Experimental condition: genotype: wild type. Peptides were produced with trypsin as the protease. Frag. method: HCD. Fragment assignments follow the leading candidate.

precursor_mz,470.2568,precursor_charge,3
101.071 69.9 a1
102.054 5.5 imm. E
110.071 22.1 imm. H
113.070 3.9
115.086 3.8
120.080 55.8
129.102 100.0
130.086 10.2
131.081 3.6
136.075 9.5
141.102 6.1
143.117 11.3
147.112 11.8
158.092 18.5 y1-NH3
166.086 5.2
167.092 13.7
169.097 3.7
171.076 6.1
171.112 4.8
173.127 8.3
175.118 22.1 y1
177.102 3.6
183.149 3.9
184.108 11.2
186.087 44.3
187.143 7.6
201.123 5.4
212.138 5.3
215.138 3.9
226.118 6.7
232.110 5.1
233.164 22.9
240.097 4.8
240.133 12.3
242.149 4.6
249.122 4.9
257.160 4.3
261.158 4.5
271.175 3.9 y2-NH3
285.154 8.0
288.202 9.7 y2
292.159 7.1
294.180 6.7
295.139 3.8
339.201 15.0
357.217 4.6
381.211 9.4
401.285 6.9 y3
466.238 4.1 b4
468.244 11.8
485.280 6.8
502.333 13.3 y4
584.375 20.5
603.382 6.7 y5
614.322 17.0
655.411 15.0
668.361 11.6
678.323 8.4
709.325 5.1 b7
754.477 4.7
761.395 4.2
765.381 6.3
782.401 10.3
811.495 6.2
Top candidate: (+57.02)-ASLHGGEPTTIIR
Probability: 55%
Also possible: ASLH(+57.02)GGEPTTIIR - 15%
Positional isomers that this scan does not fully resolve.